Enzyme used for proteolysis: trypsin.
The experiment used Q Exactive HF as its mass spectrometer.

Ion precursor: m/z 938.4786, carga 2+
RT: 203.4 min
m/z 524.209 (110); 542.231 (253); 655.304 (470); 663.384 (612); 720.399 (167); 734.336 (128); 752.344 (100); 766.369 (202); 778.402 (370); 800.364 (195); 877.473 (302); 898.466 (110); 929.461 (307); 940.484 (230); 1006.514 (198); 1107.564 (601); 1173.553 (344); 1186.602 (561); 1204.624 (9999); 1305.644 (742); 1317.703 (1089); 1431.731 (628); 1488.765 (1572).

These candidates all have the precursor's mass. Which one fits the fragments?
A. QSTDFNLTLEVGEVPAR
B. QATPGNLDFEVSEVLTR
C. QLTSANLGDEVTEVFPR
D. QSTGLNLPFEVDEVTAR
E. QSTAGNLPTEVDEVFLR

E = QSTAGNLPTEVDEVFLR.

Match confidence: near certain, 99%
Explained peaks:
655.304,b(7)-NH3
663.384,y(5)
752.344,b(8)-NH3
778.402,y(6)
877.473,y(7)
929.461,p-H2O++
1006.514,y(8)
1107.564,y(9)
1186.602,y(10)-H2O
1204.624,y(10)
1317.703,y(11)
1431.731,y(12)
1488.765,y(13)